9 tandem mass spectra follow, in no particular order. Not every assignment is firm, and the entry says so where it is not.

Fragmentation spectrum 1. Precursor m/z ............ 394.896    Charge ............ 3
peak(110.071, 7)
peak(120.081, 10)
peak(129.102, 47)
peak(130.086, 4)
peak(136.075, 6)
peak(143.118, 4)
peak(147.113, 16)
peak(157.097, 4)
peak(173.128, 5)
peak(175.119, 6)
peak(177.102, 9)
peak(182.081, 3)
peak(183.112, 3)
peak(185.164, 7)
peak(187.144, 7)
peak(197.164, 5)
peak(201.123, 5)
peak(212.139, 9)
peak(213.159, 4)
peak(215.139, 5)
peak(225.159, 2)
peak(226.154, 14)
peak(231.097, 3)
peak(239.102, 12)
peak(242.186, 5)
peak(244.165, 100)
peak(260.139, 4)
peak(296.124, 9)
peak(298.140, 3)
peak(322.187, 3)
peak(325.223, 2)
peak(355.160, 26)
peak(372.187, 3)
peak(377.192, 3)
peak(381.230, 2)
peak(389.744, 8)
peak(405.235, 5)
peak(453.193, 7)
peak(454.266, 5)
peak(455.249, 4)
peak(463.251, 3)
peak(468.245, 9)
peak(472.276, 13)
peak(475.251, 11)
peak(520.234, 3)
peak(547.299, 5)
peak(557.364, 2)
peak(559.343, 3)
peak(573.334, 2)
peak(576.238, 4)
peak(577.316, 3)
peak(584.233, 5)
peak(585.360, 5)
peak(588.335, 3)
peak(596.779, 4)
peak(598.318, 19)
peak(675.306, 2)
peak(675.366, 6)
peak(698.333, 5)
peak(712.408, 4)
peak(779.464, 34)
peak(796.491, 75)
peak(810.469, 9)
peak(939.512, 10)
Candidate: KLTELGTVD(-h2o)PK (prob. 0.55); KLTELGT(-h2o)VDPK (prob. 0.35)
Same sequence; the site is what is uncertain.
Organism: Mus musculus
Interpreted peaks, taking the likeliest candidate:
peak(110.071, 7) <?>
peak(120.081, 10) <?>
peak(129.102, 47) <y_1-H2O>
peak(130.086, 4) <y_1-NH3>
peak(136.075, 6) <?>
peak(143.118, 4) <?>
peak(147.113, 16) <y_1>
peak(157.097, 4) <?>
peak(173.128, 5) <?>
peak(175.119, 6) <?>
peak(177.102, 9) <?>
peak(182.081, 3) <?>
peak(183.112, 3) <?>
peak(185.164, 7) <?>
peak(187.144, 7) <?>
peak(197.164, 5) <?>
peak(201.123, 5) <?>
peak(212.139, 9) <?>
peak(213.159, 4) <?>
peak(215.139, 5) <?>
peak(225.159, 2) <b_2-NH3>
peak(226.154, 14) <y_2-H2O>
peak(231.097, 3) <?>
peak(239.102, 12) <?>
peak(242.186, 5) <b_2>
peak(244.165, 100) <y_2>
peak(260.139, 4) <?>
peak(296.124, 9) <?>
peak(298.140, 3) <int. TVD(-h2o)>
peak(322.187, 3) <?>
peak(325.223, 2) <b_3-H2O>
peak(355.160, 26) <int. GTVD(-h2o)>
peak(372.187, 3) <?>
peak(377.192, 3) <?>
peak(381.230, 2) <?>
peak(389.744, 8) <?>
peak(405.235, 5) <?>
peak(453.193, 7) <?>
peak(454.266, 5) <b_4-H2O>
peak(455.249, 4) <b_4-NH3>
peak(463.251, 3) <?>
peak(468.245, 9) <?>
peak(472.276, 13) <b_4>
peak(475.251, 11) <?>
peak(520.234, 3) <?>
peak(547.299, 5) <?>
peak(557.364, 2) <a_5>
peak(559.343, 3) <?>
peak(573.334, 2) <?>
peak(576.238, 4) <?>
peak(577.316, 3) <?>
peak(584.233, 5) <?>
peak(585.360, 5) <b_5>
peak(588.335, 3) <?>
peak(596.779, 4) <?>
peak(598.318, 19) <y_6>
peak(675.306, 2) <?>
peak(675.366, 6) <?>
peak(698.333, 5) <?>
peak(712.408, 4) <?>
peak(779.464, 34) <?>
peak(796.491, 75) <?>
peak(810.469, 9) <?>
peak(939.512, 10) <b_9>

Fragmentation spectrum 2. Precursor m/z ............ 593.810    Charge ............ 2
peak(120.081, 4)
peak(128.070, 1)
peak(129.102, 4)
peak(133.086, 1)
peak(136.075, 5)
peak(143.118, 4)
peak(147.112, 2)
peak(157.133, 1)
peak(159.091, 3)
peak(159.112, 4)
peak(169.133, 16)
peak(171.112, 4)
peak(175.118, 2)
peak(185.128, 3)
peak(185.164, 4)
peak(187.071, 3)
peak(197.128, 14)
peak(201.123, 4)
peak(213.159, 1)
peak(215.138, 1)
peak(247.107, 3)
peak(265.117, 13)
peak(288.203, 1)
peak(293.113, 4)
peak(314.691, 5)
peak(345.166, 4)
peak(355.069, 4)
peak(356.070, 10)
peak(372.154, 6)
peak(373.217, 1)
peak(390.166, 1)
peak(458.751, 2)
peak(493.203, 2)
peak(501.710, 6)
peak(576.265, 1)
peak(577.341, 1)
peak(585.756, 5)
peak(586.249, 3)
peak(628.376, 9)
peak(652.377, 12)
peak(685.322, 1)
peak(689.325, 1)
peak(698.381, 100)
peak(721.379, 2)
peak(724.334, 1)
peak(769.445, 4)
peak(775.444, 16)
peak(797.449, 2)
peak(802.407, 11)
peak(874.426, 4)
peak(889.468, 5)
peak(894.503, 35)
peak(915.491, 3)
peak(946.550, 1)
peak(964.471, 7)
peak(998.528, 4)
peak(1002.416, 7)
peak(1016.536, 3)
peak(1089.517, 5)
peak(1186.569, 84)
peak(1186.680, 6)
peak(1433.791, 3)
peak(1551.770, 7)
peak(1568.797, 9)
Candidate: EYPVPS(fo)LPTR (prob. 0.80)
Interpreted peaks:
peak(120.081, 4) <?>
peak(128.070, 1) <?>
peak(129.102, 4) <?>
peak(133.086, 1) <?>
peak(136.075, 5) <Imm-Y>
peak(143.118, 4) <?>
peak(147.112, 2) <?>
peak(157.133, 1) <?>
peak(159.091, 3) <?>
peak(159.112, 4) <?>
peak(169.133, 16) <?>
peak(171.112, 4) <?>
peak(175.118, 2) <y_1>
peak(185.128, 3) <?>
peak(185.164, 4) <?>
peak(187.071, 3) <?>
peak(197.128, 14) <?>
peak(201.123, 4) <?>
peak(213.159, 1) <?>
peak(215.138, 1) <?>
peak(247.107, 3) <?>
peak(265.117, 13) <a_2>
peak(288.203, 1) <?>
peak(293.113, 4) <b_2>
peak(314.691, 5) <?>
peak(345.166, 4) <?>
peak(355.069, 4) <?>
peak(356.070, 10) <?>
peak(372.154, 6) <b_3-H2O>
peak(373.217, 1) <y_3>
peak(390.166, 1) <b_3>
peak(458.751, 2) <?>
peak(493.203, 2) <?>
peak(501.710, 6) <?>
peak(576.265, 1) <?>
peak(577.341, 1) <?>
peak(585.756, 5) <?>
peak(586.249, 3) <?>
peak(628.376, 9) <?>
peak(652.377, 12) <?>
peak(685.322, 1) <?>
peak(689.325, 1) <?>
peak(698.381, 100) <y_6>
peak(721.379, 2) <?>
peak(724.334, 1) <?>
peak(769.445, 4) <?>
peak(775.444, 16) <?>
peak(797.449, 2) <y_7>
peak(802.407, 11) <?>
peak(874.426, 4) <?>
peak(889.468, 5) <?>
peak(894.503, 35) <y_8>
peak(915.491, 3) <?>
peak(946.550, 1) <?>
peak(964.471, 7) <?>
peak(998.528, 4) <?>
peak(1002.416, 7) <?>
peak(1016.536, 3) <?>
peak(1089.517, 5) <?>
peak(1186.569, 84) <?>
peak(1186.680, 6) <?>
peak(1433.791, 3) <?>
peak(1551.770, 7) <?>
peak(1568.797, 9) <?>

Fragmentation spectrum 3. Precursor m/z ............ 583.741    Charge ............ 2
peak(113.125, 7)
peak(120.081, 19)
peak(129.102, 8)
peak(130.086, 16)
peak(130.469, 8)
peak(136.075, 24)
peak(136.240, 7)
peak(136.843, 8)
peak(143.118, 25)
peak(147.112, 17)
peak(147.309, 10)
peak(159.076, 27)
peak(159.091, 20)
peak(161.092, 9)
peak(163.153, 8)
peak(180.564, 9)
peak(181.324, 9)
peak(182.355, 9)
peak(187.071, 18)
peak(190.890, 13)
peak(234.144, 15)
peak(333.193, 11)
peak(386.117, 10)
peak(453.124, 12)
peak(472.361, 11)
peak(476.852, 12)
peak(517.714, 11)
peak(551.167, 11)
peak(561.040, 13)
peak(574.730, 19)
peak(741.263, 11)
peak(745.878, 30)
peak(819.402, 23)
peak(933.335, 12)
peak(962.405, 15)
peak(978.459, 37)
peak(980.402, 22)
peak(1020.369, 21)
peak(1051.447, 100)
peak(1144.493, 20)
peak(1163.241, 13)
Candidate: DAEDWFFSK with a sodium ion in place of a proton (+21.982 Da); the site is not settled (prob. 0.90)
Interpreted peaks:
peak(113.125, 7) <?>
peak(120.081, 19) <Imm-F>
peak(129.102, 8) <y_1-H2O>
peak(130.086, 16) <y_1-NH3>
peak(130.469, 8) <?>
peak(136.075, 24) <?>
peak(136.240, 7) <?>
peak(136.843, 8) <?>
peak(143.118, 25) <?>
peak(147.112, 17) <y_1>
peak(147.309, 10) <?>
peak(159.076, 27) <a_2>
peak(159.091, 20) <Imm-W>
peak(161.092, 9) <?>
peak(163.153, 8) <?>
peak(180.564, 9) <?>
peak(181.324, 9) <?>
peak(182.355, 9) <?>
peak(187.071, 18) <b_2>
peak(190.890, 13) <?>
peak(234.144, 15) <y_2>
peak(333.193, 11) <?>
peak(386.117, 10) <?>
peak(453.124, 12) <b_4>
peak(472.361, 11) <?>
peak(476.852, 12) <?>
peak(517.714, 11) <y_8-NH3^2+>
peak(551.167, 11) <?>
peak(561.040, 13) <?>
peak(574.730, 19) <parent-H2O^2+>
peak(741.263, 11) <?>
peak(745.878, 30) <?>
peak(819.402, 23) <?>
peak(933.335, 12) <b_7>
peak(962.405, 15) <y_7-H2O>
peak(978.459, 37) <?>
peak(980.402, 22) <y_7>
peak(1020.369, 21) <b_8>
peak(1051.447, 100) <y_8>
peak(1144.493, 20) <?>
peak(1163.241, 13) <?>

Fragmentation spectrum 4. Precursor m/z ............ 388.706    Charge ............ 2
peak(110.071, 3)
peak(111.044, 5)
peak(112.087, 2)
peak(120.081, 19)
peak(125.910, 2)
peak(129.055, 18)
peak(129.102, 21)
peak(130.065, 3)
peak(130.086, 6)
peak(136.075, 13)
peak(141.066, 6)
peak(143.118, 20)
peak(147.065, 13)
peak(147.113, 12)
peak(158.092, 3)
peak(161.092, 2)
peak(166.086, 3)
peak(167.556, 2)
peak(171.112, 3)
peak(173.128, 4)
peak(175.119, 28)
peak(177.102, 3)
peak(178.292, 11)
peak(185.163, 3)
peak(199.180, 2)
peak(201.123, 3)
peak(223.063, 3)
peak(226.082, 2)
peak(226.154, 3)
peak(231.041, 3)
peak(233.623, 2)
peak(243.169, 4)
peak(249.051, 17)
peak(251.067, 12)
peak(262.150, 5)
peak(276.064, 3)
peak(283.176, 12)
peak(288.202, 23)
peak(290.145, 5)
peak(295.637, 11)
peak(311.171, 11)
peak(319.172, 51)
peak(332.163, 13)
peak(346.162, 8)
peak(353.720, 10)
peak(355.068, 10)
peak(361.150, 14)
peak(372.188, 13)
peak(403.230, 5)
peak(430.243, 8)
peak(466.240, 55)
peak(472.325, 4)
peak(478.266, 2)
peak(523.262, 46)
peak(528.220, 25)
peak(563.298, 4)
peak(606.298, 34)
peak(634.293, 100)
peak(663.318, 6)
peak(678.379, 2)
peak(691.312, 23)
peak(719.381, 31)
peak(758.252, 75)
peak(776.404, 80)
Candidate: GLT(-h2o)GFGSR (prob. 0.90)
Share of listed intensity explained: 43%
Interpreted peaks:
peak(110.071, 3) <?>
peak(111.044, 5) <?>
peak(112.087, 2) <Imm-R-NH3>
peak(120.081, 19) <Imm-F>
peak(125.910, 2) <?>
peak(129.055, 18) <?>
peak(129.102, 21) <?>
peak(130.065, 3) <?>
peak(130.086, 6) <?>
peak(136.075, 13) <?>
peak(141.066, 6) <?>
peak(143.118, 20) <a_2>
peak(147.065, 13) <?>
peak(147.113, 12) <?>
peak(158.092, 3) <y_1-NH3>
peak(161.092, 2) <?>
peak(166.086, 3) <?>
peak(167.556, 2) <?>
peak(171.112, 3) <b_2>
peak(173.128, 4) <?>
peak(175.119, 28) <y_1>
peak(177.102, 3) <?>
peak(178.292, 11) <?>
peak(185.163, 3) <?>
peak(199.180, 2) <?>
peak(201.123, 3) <?>
peak(223.063, 3) <?>
peak(226.082, 2) <?>
peak(226.154, 3) <a_3>
peak(231.041, 3) <?>
peak(233.623, 2) <y_4^2+>
peak(243.169, 4) <?>
peak(249.051, 17) <?>
peak(251.067, 12) <?>
peak(262.150, 5) <y_2>
peak(276.064, 3) <?>
peak(283.176, 12) <a_4>
peak(288.202, 23) <?>
peak(290.145, 5) <?>
peak(295.637, 11) <?>
peak(311.171, 11) <b_4>
peak(319.172, 51) <y_3>
peak(332.163, 13) <?>
peak(346.162, 8) <?>
peak(353.720, 10) <?>
peak(355.068, 10) <?>
peak(361.150, 14) <?>
peak(372.188, 13) <?>
peak(403.230, 5) <?>
peak(430.243, 8) <?>
peak(466.240, 55) <y_4>
peak(472.325, 4) <?>
peak(478.266, 2) <?>
peak(523.262, 46) <y_5>
peak(528.220, 25) <?>
peak(563.298, 4) <?>
peak(606.298, 34) <y_6>
peak(634.293, 100) <?>
peak(663.318, 6) <?>
peak(678.379, 2) <?>
peak(691.312, 23) <?>
peak(719.381, 31) <y_7>
peak(758.252, 75) <?>
peak(776.404, 80) <parent>

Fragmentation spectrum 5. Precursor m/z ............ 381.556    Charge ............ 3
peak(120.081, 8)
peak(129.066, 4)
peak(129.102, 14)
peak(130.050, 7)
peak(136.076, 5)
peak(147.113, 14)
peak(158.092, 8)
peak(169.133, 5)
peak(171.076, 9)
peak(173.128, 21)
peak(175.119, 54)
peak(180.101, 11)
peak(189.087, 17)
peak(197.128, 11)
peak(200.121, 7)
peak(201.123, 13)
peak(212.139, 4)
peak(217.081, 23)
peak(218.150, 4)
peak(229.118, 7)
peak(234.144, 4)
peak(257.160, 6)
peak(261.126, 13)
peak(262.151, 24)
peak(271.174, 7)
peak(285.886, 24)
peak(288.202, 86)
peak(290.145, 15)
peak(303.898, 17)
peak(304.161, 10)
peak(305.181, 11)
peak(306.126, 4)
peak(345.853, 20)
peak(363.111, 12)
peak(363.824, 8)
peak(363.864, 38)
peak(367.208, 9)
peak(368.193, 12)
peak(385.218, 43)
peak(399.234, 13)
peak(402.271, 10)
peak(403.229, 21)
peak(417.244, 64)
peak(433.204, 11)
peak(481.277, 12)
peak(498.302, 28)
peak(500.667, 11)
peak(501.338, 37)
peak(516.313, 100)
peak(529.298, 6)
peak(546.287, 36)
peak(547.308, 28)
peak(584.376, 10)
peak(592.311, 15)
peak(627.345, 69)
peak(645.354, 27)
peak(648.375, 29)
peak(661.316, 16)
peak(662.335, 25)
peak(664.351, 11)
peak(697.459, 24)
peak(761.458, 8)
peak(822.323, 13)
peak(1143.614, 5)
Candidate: KAGQLEVLER (prob. 0.75)
Interpreted peaks:
peak(120.081, 8) <b_3-H2O^2+>
peak(129.066, 4) <?>
peak(129.102, 14) <?>
peak(130.050, 7) <?>
peak(136.076, 5) <?>
peak(147.113, 14) <?>
peak(158.092, 8) <y_1-NH3>
peak(169.133, 5) <?>
peak(171.076, 9) <?>
peak(173.128, 21) <?>
peak(175.119, 54) <y_1>
peak(180.101, 11) <?>
peak(189.087, 17) <?>
peak(197.128, 11) <?>
peak(200.121, 7) <y_3-H2O^2+>
peak(201.123, 13) <?>
peak(212.139, 4) <?>
peak(217.081, 23) <?>
peak(218.150, 4) <?>
peak(229.118, 7) <?>
peak(234.144, 4) <?>
peak(257.160, 6) <b_3>
peak(261.126, 13) <?>
peak(262.151, 24) <?>
peak(271.174, 7) <?>
peak(285.886, 24) <?>
peak(288.202, 86) <?>
peak(290.145, 15) <?>
peak(303.898, 17) <?>
peak(304.161, 10) <y_2>
peak(305.181, 11) <?>
peak(306.126, 4) <?>
peak(345.853, 20) <?>
peak(363.111, 12) <?>
peak(363.824, 8) <?>
peak(363.864, 38) <?>
peak(367.208, 9) <b_4-H2O>
peak(368.193, 12) <b_4-NH3>
peak(385.218, 43) <b_4>
peak(399.234, 13) <y_3-H2O>
peak(402.271, 10) <?>
peak(403.229, 21) <?>
peak(417.244, 64) <y_3>
peak(433.204, 11) <?>
peak(481.277, 12) <b_5-NH3>
peak(498.302, 28) <b_5>
peak(500.667, 11) <?>
peak(501.338, 37) <?>
peak(516.313, 100) <y_4>
peak(529.298, 6) <?>
peak(546.287, 36) <?>
peak(547.308, 28) <?>
peak(584.376, 10) <?>
peak(592.311, 15) <?>
peak(627.345, 69) <b_6>
peak(645.354, 27) <y_5>
peak(648.375, 29) <?>
peak(661.316, 16) <?>
peak(662.335, 25) <?>
peak(664.351, 11) <?>
peak(697.459, 24) <?>
peak(761.458, 8) <?>
peak(822.323, 13) <?>
peak(1143.614, 5) <?>

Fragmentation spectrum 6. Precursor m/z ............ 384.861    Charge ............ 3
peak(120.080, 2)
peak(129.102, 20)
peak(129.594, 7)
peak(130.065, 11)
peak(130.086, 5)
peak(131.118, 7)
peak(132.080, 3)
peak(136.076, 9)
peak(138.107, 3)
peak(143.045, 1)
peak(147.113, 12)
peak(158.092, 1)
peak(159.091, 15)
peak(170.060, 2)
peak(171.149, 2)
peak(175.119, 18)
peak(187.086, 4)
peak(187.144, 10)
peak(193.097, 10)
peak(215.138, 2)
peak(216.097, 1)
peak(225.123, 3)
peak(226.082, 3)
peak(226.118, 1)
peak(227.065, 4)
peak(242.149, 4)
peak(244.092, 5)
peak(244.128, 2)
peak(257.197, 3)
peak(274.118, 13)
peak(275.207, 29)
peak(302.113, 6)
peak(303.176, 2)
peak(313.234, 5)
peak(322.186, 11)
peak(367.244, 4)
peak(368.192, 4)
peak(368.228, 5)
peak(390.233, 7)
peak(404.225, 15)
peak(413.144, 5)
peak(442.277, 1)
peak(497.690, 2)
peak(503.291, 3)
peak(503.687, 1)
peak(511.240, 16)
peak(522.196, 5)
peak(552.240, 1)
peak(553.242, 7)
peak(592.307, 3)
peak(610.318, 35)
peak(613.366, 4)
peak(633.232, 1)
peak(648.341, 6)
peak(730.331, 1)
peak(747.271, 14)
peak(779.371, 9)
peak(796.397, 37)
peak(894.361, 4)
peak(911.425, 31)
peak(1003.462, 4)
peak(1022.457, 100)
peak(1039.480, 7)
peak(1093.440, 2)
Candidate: IQDWYD(cam)KK (prob. 0.35)
Interpreted peaks:
peak(120.080, 2) <?>
peak(129.102, 20) <y_1-H2O>
peak(129.594, 7) <y_2-NH3^2+>
peak(130.065, 11) <?>
peak(130.086, 5) <y_1-NH3>
peak(131.118, 7) <?>
peak(132.080, 3) <?>
peak(136.076, 9) <Imm-Y>
peak(138.107, 3) <y_2^2+>
peak(143.045, 1) <?>
peak(147.113, 12) <y_1>
peak(158.092, 1) <?>
peak(159.091, 15) <Imm-W>
peak(170.060, 2) <?>
peak(171.149, 2) <?>
peak(175.119, 18) <?>
peak(187.086, 4) <?>
peak(187.144, 10) <?>
peak(193.097, 10) <?>
peak(215.138, 2) <?>
peak(216.097, 1) <int. QD-CO>
peak(225.123, 3) <b_2-NH3>
peak(226.082, 3) <?>
peak(226.118, 1) <?>
peak(227.065, 4) <?>
peak(242.149, 4) <b_2>
peak(244.092, 5) <int. QD>
peak(244.128, 2) <?>
peak(257.197, 3) <y_2-H2O>
peak(274.118, 13) <int. DW-CO>
peak(275.207, 29) <y_2>
peak(302.113, 6) <int. DW>
peak(303.176, 2) <?>
peak(313.234, 5) <?>
peak(322.186, 11) <?>
peak(367.244, 4) <?>
peak(368.192, 4) <?>
peak(368.228, 5) <?>
peak(390.233, 7) <?>
peak(404.225, 15) <?>
peak(413.144, 5) <?>
peak(442.277, 1) <?>
peak(497.690, 2) <?>
peak(503.291, 3) <?>
peak(503.687, 1) <?>
peak(511.240, 16) <y_7-H2O^2+>
peak(522.196, 5) <int. WYD(cam)>
peak(552.240, 1) <?>
peak(553.242, 7) <?>
peak(592.307, 3) <y_4-H2O>
peak(610.318, 35) <y_4>
peak(613.366, 4) <?>
peak(633.232, 1) <?>
peak(648.341, 6) <?>
peak(730.331, 1) <?>
peak(747.271, 14) <?>
peak(779.371, 9) <y_5-NH3>
peak(796.397, 37) <y_5>
peak(894.361, 4) <?>
peak(911.425, 31) <y_6>
peak(1003.462, 4) <?>
peak(1022.457, 100) <y_7-NH3>
peak(1039.480, 7) <y_7>
peak(1093.440, 2) <?>

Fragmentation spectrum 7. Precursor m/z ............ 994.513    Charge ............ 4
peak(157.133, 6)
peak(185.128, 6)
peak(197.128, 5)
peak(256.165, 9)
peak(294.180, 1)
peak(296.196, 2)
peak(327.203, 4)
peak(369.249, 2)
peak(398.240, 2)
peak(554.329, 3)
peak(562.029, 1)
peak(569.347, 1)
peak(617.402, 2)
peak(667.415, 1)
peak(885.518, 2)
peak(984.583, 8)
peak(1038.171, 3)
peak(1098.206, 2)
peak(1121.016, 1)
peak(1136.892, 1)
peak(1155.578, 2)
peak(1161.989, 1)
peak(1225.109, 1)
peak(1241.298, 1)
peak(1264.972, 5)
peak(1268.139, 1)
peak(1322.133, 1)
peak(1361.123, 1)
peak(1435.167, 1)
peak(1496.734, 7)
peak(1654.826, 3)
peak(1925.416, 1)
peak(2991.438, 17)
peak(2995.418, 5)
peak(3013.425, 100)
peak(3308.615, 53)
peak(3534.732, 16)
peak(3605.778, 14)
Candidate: AIAIAAGVPVVPGTDSPISSLHEAHEFSNTYGFPIIFK, carrying a sodium ion in place of a proton (+21.982 Da) at an undetermined site (prob. 0.40)
Interpreted peaks:
peak(157.133, 6) <a_2>
peak(185.128, 6) <b_2>
peak(197.128, 5) <int. VP>
peak(256.165, 9) <b_3>
peak(294.180, 1) <y_2>
peak(296.196, 2) <int. VPV>
peak(327.203, 4) <int. AIAA>
peak(369.249, 2) <b_4>
peak(398.240, 2) <?>
peak(554.329, 3) <?>
peak(562.029, 1) <?>
peak(569.347, 1) <?>
peak(617.402, 2) <y_5>
peak(667.415, 1) <b_8>
peak(885.518, 2) <?>
peak(984.583, 8) <?>
peak(1038.171, 3) <y_28^3+>
peak(1098.206, 2) <?>
peak(1121.016, 1) <?>
peak(1136.892, 1) <?>
peak(1155.578, 2) <y_32^3+>
peak(1161.989, 1) <?>
peak(1225.109, 1) <?>
peak(1241.298, 1) <?>
peak(1264.972, 5) <?>
peak(1268.139, 1) <?>
peak(1322.133, 1) <y_23^2+>
peak(1361.123, 1) <?>
peak(1435.167, 1) <?>
peak(1496.734, 7) <?>
peak(1654.826, 3) <y_30^2+>
peak(1925.416, 1) <?>
peak(2991.438, 17) <?>
peak(2995.418, 5) <y_27-H2O>
peak(3013.425, 100) <y_27>
peak(3308.615, 53) <y_30>
peak(3534.732, 16) <?>
peak(3605.778, 14) <?>

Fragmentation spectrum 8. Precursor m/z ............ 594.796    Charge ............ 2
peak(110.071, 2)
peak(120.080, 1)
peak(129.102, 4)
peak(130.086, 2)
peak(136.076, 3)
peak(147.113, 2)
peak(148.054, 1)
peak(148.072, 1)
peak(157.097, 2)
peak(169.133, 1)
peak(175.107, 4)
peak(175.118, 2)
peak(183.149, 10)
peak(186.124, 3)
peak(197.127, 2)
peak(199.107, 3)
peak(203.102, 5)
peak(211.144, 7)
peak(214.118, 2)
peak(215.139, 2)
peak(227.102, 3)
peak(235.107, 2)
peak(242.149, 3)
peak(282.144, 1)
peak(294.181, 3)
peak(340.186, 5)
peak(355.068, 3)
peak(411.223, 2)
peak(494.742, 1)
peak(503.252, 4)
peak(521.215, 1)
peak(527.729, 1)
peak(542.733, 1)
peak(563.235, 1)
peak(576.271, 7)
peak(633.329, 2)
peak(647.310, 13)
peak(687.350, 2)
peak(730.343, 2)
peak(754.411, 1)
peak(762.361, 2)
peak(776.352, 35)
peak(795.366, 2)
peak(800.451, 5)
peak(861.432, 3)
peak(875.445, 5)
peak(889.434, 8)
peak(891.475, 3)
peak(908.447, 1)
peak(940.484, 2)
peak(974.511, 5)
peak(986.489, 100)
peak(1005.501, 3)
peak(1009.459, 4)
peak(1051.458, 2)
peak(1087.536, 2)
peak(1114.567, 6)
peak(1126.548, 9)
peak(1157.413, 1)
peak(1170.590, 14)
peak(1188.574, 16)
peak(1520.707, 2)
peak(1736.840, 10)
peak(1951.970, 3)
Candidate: TTPIEAAS(fo)SGAR (prob. 0.45); TTPIEAASS(fo)GAR (prob. 0.45)
Same sequence; the site is what is uncertain.
Organism: Mus musculus
Interpreted peaks, taking the likeliest candidate:
peak(110.071, 2) <?>
peak(120.080, 1) <?>
peak(129.102, 4) <?>
peak(130.086, 2) <?>
peak(136.076, 3) <?>
peak(147.113, 2) <?>
peak(148.054, 1) <?>
peak(148.072, 1) <?>
peak(157.097, 2) <?>
peak(169.133, 1) <?>
peak(175.107, 4) <a_2>
peak(175.118, 2) <y_1>
peak(183.149, 10) <int. PI-CO>
peak(186.124, 3) <?>
peak(197.127, 2) <?>
peak(199.107, 3) <int. TP>
peak(203.102, 5) <b_2>
peak(211.144, 7) <int. PI>
peak(214.118, 2) <?>
peak(215.139, 2) <?>
peak(227.102, 3) <?>
peak(235.107, 2) <?>
peak(242.149, 3) <?>
peak(282.144, 1) <b_3-H2O>
peak(294.181, 3) <?>
peak(340.186, 5) <int. PIE>
peak(355.068, 3) <?>
peak(411.223, 2) <int. PIEA>
peak(494.742, 1) <?>
peak(503.252, 4) <?>
peak(521.215, 1) <?>
peak(527.729, 1) <?>
peak(542.733, 1) <?>
peak(563.235, 1) <?>
peak(576.271, 7) <y_6>
peak(633.329, 2) <?>
peak(647.310, 13) <y_7>
peak(687.350, 2) <?>
peak(730.343, 2) <?>
peak(754.411, 1) <?>
peak(762.361, 2) <?>
peak(776.352, 35) <y_8>
peak(795.366, 2) <?>
peak(800.451, 5) <?>
peak(861.432, 3) <?>
peak(875.445, 5) <?>
peak(889.434, 8) <y_9>
peak(891.475, 3) <?>
peak(908.447, 1) <?>
peak(940.484, 2) <?>
peak(974.511, 5) <?>
peak(986.489, 100) <y_10>
peak(1005.501, 3) <?>
peak(1009.459, 4) <?>
peak(1051.458, 2) <?>
peak(1087.536, 2) <y_11>
peak(1114.567, 6) <?>
peak(1126.548, 9) <?>
peak(1157.413, 1) <?>
peak(1170.590, 14) <?>
peak(1188.574, 16) <?>
peak(1520.707, 2) <?>
peak(1736.840, 10) <?>
peak(1951.970, 3) <?>

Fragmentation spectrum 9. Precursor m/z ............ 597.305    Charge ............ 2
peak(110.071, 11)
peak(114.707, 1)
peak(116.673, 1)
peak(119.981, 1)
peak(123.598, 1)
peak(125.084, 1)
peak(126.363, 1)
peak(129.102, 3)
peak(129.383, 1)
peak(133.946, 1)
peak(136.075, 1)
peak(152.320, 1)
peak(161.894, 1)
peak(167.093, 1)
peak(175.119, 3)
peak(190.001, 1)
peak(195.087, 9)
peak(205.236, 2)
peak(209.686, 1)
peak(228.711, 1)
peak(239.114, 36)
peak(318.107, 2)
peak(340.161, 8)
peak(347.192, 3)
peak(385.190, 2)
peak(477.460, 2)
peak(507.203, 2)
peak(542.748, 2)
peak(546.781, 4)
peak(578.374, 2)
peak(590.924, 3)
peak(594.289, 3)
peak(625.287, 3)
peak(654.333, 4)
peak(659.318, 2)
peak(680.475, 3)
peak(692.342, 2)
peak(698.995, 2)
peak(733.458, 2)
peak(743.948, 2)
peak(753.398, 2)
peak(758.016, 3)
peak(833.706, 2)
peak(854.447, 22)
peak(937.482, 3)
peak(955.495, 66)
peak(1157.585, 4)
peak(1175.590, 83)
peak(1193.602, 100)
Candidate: THTTVS(fo)GVAHR (prob. 0.80)
Interpreted peaks:
peak(110.071, 11) <Imm-H>
peak(114.707, 1) <?>
peak(116.673, 1) <?>
peak(119.981, 1) <?>
peak(123.598, 1) <?>
peak(125.084, 1) <?>
peak(126.363, 1) <?>
peak(129.102, 3) <?>
peak(129.383, 1) <?>
peak(133.946, 1) <?>
peak(136.075, 1) <?>
peak(152.320, 1) <?>
peak(161.894, 1) <?>
peak(167.093, 1) <?>
peak(175.119, 3) <y_1>
peak(190.001, 1) <?>
peak(195.087, 9) <?>
peak(205.236, 2) <?>
peak(209.686, 1) <?>
peak(228.711, 1) <?>
peak(239.114, 36) <b_2>
peak(318.107, 2) <?>
peak(340.161, 8) <b_3>
peak(347.192, 3) <?>
peak(385.190, 2) <?>
peak(477.460, 2) <?>
peak(507.203, 2) <?>
peak(542.748, 2) <?>
peak(546.781, 4) <y_10^2+>
peak(578.374, 2) <?>
peak(590.924, 3) <?>
peak(594.289, 3) <?>
peak(625.287, 3) <?>
peak(654.333, 4) <y_6>
peak(659.318, 2) <?>
peak(680.475, 3) <?>
peak(692.342, 2) <?>
peak(698.995, 2) <?>
peak(733.458, 2) <?>
peak(743.948, 2) <?>
peak(753.398, 2) <y_7>
peak(758.016, 3) <?>
peak(833.706, 2) <?>
peak(854.447, 22) <y_8>
peak(937.482, 3) <y_9-H2O>
peak(955.495, 66) <y_9>
peak(1157.585, 4) <?>
peak(1175.590, 83) <?>
peak(1193.602, 100) <parent>

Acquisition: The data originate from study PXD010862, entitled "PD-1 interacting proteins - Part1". Species: Mus musculus. Digested with trypsin. Which instrument? Orbitrap Fusion Lumos. Fragment peaks have been charge-reduced to 1+ wherever their charge could be determined.